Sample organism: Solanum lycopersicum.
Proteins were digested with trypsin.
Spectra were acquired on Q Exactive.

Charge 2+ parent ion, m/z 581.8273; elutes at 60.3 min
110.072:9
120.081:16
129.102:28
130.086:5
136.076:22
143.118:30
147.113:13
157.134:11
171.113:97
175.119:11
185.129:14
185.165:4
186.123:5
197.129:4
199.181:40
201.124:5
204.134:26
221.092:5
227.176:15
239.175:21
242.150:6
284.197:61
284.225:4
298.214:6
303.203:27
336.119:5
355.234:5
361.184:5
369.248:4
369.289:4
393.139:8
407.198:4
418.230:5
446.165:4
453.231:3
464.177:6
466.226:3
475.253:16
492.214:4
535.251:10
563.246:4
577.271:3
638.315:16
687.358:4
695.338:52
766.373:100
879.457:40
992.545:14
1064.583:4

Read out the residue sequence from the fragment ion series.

The uncharged mass of the precursor at m/z 581.8273 (2+) is 1161.640 Da.

Start at 19.018 (water plus a proton) and follow the y series from the C-terminus:
y1 147.113: +128.095 = K
y2 204.134: +57.021 = G
y3 303.203: +99.069 = V
y4 418.230: +115.027 = D
y5 475.253: +57.023 = G
y6 638.315: +163.062 = Y
y7 695.338: +57.023 = G
y8 766.373: +71.035 = A
y9 879.457: +113.084 = L/I
y10 992.545: +113.088 = L/I
Intact peptide (MH+) less the final y ion: 170.10 = a gap consistent with A + V, or G + L/I

For the b series, read from the N-terminus and start from a proton (1.007):
b2 171.113: +170.106 = a gap consistent with A + V, or G + L/I
b3 284.197: +113.084 = L/I

Partial sequence: [170.106]LLAGYGDVGK. Any L could be I.

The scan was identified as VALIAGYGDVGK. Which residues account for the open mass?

- VA: calculated 170.106, observed 170.106
The peptide's calculated mass is 1161.639 Da.

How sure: 99%
Explained peaks:
y8	766.373
b2	171.113
b3	284.197
y7	695.338
y9	879.457
int. LI-CO	199.181
a2	143.118
y1-H2O	129.102
y3	303.203
y2	204.134
immonium Y	136.076
y6	638.315
y5	475.253
int. LI	227.176
int. AL	185.129
y10	992.545
y1	147.113
int. AL-CO	157.134
int. GYGD	393.139
int. ALI	298.214
int. IAG	242.150
int. YGD	336.119
y1-NH3	130.086
int. GY	221.092
int. LIAG	355.234
y4	418.230
y2-H2O	186.123
int. ALIA	369.248